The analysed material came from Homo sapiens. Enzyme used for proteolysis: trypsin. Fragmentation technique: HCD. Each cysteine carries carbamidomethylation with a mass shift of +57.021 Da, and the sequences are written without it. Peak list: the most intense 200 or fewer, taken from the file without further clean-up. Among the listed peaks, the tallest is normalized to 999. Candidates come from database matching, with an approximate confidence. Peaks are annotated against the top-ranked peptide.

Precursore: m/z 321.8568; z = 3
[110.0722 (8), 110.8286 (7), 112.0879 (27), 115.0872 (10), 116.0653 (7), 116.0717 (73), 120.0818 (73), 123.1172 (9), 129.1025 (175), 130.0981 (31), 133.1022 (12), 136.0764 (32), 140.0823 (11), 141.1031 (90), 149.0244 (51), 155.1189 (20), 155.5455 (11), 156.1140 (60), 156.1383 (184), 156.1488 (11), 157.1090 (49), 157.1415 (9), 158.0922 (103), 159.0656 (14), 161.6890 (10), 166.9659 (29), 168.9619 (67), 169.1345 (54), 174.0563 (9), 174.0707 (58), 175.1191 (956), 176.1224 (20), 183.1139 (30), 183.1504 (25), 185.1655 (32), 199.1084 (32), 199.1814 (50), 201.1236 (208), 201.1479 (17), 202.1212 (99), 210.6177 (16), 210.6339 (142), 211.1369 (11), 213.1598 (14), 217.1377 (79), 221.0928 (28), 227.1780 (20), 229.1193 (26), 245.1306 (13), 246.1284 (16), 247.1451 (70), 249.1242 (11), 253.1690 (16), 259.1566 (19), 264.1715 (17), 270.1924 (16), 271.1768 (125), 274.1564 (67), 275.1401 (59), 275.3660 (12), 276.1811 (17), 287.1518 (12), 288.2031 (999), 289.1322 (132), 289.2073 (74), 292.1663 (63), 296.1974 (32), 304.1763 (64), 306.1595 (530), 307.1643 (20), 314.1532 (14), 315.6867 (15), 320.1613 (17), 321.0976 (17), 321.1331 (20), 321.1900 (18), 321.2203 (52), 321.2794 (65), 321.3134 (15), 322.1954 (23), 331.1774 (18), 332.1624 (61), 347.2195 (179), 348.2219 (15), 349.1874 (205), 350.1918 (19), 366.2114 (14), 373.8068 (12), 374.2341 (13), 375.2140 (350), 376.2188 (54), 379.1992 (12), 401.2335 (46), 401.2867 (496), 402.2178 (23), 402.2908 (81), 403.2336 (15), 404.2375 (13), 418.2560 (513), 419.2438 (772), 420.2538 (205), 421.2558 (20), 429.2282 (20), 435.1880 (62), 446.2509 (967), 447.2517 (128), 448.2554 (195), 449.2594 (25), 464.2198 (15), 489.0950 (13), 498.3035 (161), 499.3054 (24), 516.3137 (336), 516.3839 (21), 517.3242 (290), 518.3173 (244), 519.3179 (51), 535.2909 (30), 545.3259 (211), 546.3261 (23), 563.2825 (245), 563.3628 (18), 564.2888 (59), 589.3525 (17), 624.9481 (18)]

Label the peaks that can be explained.
175.12 [y1+] | 306.16 [y2+] | 419.24 [y3+] | 518.32 [y4+] | 589.35 [y5+] | 304.18 [b2+] | 375.21 [b3+] | 446.25 [b4+] | 157.11 [y1-H2O+] | 158.09 [y1-NH3+] | 289.13 [y2-NH3+] | 401.23 [y3-H2O+] | 402.22 [y3-NH3+] | 287.15 [b2-NH3+] | 429.23 [b4-NH3+] | 276.18 [a2+] | 347.22 [a3+] | 418.26 [a4+] | 185.17 [int. VI-CO] | 213.16 [int. VI] | 217.14 [int. IM-CO] | 245.13 [int. IM] | 112.09 [imm R-NH3] | 120.08 [imm F] | 176.12 [y1+ iso1] | 307.16 [y2+ iso1] | 348.22 [a3+ iso1] | 376.22 [b3+ iso1] | 447.25 [b4+ iso1] | 519.32 [y4+ iso1]

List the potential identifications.
1. RFAAVIMR - 0.99

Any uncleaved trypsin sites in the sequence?
Yes; the enzyme missed 1, after R1.

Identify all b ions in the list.
b2, b3 and b4.

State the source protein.
TATA-box-binding protein (TBP, P20226), residues 196 to 203; number of other genes with the same peptide: 1.